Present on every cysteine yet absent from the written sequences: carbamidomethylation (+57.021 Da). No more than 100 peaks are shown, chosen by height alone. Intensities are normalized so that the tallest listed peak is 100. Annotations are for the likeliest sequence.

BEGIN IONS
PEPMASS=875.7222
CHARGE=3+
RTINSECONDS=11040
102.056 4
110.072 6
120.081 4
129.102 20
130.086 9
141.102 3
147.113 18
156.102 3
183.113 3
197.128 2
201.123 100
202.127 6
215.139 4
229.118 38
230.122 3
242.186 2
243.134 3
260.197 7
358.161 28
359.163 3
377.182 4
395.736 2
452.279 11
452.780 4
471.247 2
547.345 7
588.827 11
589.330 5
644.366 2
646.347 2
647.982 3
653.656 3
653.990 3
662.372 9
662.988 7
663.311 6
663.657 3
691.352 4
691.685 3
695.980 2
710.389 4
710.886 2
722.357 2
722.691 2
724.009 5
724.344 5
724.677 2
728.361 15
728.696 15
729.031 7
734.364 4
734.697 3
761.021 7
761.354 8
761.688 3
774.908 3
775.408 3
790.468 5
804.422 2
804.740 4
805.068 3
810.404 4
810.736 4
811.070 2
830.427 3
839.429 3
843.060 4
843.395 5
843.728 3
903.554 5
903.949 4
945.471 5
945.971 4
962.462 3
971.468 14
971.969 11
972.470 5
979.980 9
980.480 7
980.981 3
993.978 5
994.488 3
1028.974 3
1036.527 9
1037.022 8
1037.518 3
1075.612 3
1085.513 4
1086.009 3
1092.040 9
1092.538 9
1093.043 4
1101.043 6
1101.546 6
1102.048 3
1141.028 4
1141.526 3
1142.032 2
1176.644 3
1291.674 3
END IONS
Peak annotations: 147.113 = y1 +K; 260.197 = y2 +L; 547.345 = y5 +SSL; 662.372 = y6 +D; 790.468 = y7 +K; 395.736 = y7(2+); 903.554 = y8 +L; 452.279 = y8(2+); 1176.644 = y11 +TGD; 588.827 = y11(2+); 1291.674 = y12 +D; 646.347 = y12(2+); 710.389 = y13(2+) +K; 774.908 = y14(2+) +E; 839.429 = y15(2+) +E; 903.949 = y16(2+) +E; 229.118 = b2 +DI; 358.161 = b3 +E; 471.247 = b4 +I; 129.102 = y1-18; 130.086 = y1-17; 242.186 = y2-18; 644.366 = y6-18; 830.427 = y15-18(2+); 945.471 = y17-98(2+); 1028.974 = y18-98(2+); 1085.513 = y19-98(2+); 201.123 = a2; 843.060 = precursor-98(3+); 215.139 = int IE-28; 243.134 = int IE; 102.056 = imm(E); 202.127 = a2 M+1; 230.122 = b2 M+1; 359.163 = b3 M+1; 452.780 = y8(2+) M+1; 589.330 = y11(2+) M+1; 710.886 = y13(2+) M+1; 775.408 = y14(2+) M+1; 843.395 = precursor-98(3+) M+1; 843.728 = precursor-98(3+) M+2; 945.971 = y17-98(2+) M+1; 1086.009 = y19-98(2+) M+1
What it could be:
- DIEIS[+79.9663]T[+79.9663]EEEKDTGDLKDSSLLK (confidence 99%)
Elemental formula: C103H175N25O50P2
Calculated mass: 2624.1395 Da
Bonds covered: 15 of 21
Taxon: Homo sapiens
Neutral mass: 2624.145 Da
Order taken from the database: D1-I2, S5-T6, T12-D14, S18-L20

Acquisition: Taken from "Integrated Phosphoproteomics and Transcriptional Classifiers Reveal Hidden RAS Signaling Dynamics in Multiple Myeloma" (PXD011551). Taxonomy: Homo sapiens. Cleaved with trypsin. Tandem mass spectra were obtained on Q Exactive Plus by means of HCD fragmentation.